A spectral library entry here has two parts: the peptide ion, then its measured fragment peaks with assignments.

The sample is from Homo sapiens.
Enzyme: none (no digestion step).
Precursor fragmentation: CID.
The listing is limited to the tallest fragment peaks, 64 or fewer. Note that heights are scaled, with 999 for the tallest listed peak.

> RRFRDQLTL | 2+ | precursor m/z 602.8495
178.2481: 49
246.1451: 42
249.1597: 39
278.1133: 89
308.6934: 45 "b4 2+"
317.2069: 78
357.6934: 51 "b5-NH3 2+"
385.2253: 43
399.2234: 95
409.2079: 44
456.2816: 40 "y4-H2O"
466.7585: 67
474.2937: 46 "y4"
480.7563: 201
484.2155: 62
514.7592: 108
515.7922: 49 "y8-H2O 2+"
519.8212: 48
523.7803: 57
524.7993: 99 "y8 2+"
528.2939: 60 "b8-H2O 2+"
528.7900: 66 "b8-NH3 2+"
529.2842: 65
536.8016: 69
537.2999: 206 "b8 2+"
537.7777: 581
538.2691: 446
546.3088: 110
546.7586: 71
546.7898: 111
548.2135: 88
553.2849: 43
558.7682: 52
561.3171: 59
562.7904: 69
563.8260: 58
564.3239: 63
571.3034: 999 "y5-H2O"
571.8380: 61
572.3306: 76
572.8328: 291
574.3566: 54
575.0978: 45
576.3264: 57
576.8206: 117
580.3372: 54
580.7816: 51
580.8298: 64
581.2871: 60
581.8386: 175
584.8383: 111
585.3326: 542
616.3795: 81 "b4"
658.3893: 156
698.3757: 126
714.3801: 52 "b5-NH3"
731.4062: 62 "b5"
769.8120: 60
797.4427: 486
801.4376: 76
813.3264: 62
892.4931: 77 "y7"
929.4951: 132
960.5056: 266
Probability: 95%

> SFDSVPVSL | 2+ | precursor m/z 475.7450
151.1326: 22
166.0863: 11
178.2446: 16
219.1342: 36 "y2"
221.0846: 70
239.0947: 27
295.1032: 58
348.1764: 14
369.1222: 310
371.2281: 11
390.1998: 13
399.2606: 37
415.2555: 999 "y4"
418.3322: 21
430.2955: 20
432.3112: 25
439.2673: 18
440.1847: 13
440.2797: 31
443.1411: 67
454.2285: 14
457.1251: 22
457.2797: 73
457.3444: 11
457.7394: 61
457.7669: 13
458.1944: 31
458.2910: 132
459.1742: 11
459.2803: 250
500.2144: 54
508.2406: 14 "a5"
514.3239: 11 "y5"
518.2252: 265 "b5-H2O"
523.2449: 12
536.2359: 853 "b5"
551.2421: 23
589.2422: 15
603.3168: 20
630.8599: 40
732.3573: 67 "b7"
758.3749: 12
765.3713: 15
818.4153: 11
819.3884: 28 "b8"
Probability: 99%